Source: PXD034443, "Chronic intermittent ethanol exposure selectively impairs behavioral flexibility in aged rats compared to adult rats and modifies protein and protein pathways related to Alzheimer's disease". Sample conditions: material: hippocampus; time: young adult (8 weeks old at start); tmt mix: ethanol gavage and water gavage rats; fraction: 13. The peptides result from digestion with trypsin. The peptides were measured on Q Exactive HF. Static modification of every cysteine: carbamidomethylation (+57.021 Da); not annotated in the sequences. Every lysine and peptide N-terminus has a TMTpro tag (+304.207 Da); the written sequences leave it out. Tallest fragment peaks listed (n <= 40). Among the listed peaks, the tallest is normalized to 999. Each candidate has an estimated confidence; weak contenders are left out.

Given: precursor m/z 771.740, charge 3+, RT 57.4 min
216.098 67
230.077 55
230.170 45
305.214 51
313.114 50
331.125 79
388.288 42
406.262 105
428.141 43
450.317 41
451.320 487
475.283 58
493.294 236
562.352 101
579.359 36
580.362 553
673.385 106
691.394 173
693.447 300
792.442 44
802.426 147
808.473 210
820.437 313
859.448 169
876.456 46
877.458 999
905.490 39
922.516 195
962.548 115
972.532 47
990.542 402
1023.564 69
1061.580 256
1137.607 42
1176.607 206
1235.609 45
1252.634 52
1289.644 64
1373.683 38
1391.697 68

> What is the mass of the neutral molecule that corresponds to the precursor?
2312.198 Da; that is (m/z − 1.00728) times 3.

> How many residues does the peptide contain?
It has 16 residues.

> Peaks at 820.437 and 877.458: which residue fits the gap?
A gap of 57.021 fits glycine (G), residue mass 57.021.

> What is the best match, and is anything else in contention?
{"TSPTEGLADNTNDLEK": "99%"}

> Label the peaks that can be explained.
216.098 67 NT internal
230.077 55 DN internal
230.170 45 ?
305.214 51 cleaved tag
313.114 50 DNT-H2O internal
331.125 79 DNT internal
388.288 42 ?
406.262 105 b1
428.141 43 ?
450.317 41 ?
451.320 487 y1
475.283 58 b2-H2O
493.294 236 b2
562.352 101 a3
579.359 36 ?
580.362 553 y2
673.385 106 b4-H2O
691.394 173 b4
693.447 300 y3
792.442 44 a5
802.426 147 b5-H2O
808.473 210 y4
820.437 313 b5
859.448 169 b6-H2O
876.456 46 ?
877.458 999 b6
905.490 39 y5-NH3
922.516 195 y5
962.548 115 a7
972.532 47 b7-H2O
990.542 402 b7
1023.564 69 y6
1061.580 256 b8
1137.607 42 y7
1176.607 206 b9
1235.609 45 y8-NH3
1252.634 52 y8
1289.644 64 ?
1373.683 38 b11-H2O
1391.697 68 b11

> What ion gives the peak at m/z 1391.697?
At m/z 1391.697: b11, corresponding to the first 11 residues (TSPTEGLADNT), charge 1+.

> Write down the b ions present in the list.
b1, b2, b4, b5, b6, b7, b8, b9 and b11.

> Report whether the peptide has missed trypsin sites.
Count: 0.